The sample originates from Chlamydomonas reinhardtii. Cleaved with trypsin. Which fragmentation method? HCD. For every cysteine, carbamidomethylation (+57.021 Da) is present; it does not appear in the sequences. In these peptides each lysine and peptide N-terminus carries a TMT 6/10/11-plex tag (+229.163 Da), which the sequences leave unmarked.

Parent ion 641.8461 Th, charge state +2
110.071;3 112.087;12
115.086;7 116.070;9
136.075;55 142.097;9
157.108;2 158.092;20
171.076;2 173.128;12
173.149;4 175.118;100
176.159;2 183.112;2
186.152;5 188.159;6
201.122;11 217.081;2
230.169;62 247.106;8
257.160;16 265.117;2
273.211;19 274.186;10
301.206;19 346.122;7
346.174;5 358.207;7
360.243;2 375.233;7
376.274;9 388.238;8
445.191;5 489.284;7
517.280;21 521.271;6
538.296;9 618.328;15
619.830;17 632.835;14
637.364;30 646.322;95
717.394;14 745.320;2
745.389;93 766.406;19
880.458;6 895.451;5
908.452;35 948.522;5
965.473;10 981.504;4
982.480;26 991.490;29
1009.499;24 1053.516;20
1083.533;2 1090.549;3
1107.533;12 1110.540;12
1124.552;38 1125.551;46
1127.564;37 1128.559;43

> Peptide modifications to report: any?
Nope.

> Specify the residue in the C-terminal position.
R (arginine).

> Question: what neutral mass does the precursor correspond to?
1281.678 Da, obtained as 2 × (m/z − 1.00728).

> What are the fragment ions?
{"175.118": "y1", "274.186": "y2", "375.233": "y3", "538.296": "y4", "637.364": "y5", "766.406": "y6", "895.451": "y7", "982.480": "y8", "301.206": "b1", "388.238": "b2", "517.280": "b3", "646.322": "b4", "745.389": "b5", "908.452": "b6", "1009.499": "b7", "157.108": "y1-H2O", "158.092": "y1-NH3", "257.160": "y2-NH3", "358.207": "y3-NH3", "521.271": "y4-NH3", "991.490": "b7-H2O", "1090.549": "b8-H2O", "273.211": "a1", "360.243": "a2", "489.284": "a3", "618.328": "a4", "717.394": "a5", "880.458": "a6", "981.504": "a7", "632.835": "p-H2O²⁺", "173.128": "internal-TV-CO", "183.112": "internal-TV-H2O", "201.122": "internal-TV", "217.081": "internal-SE", "247.106": "internal-YT-H2O", "265.117": "internal-YT", "346.122": "internal-SEE", "445.191": "internal-SEEV", "112.087": "imm R-NH3", "136.075": "imm Y", "230.169": "cleaved tag"}

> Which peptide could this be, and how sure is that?
1. ASEEVYTVR	99%

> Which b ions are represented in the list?
b1, b2, b3, b4, b5, b6 and b7.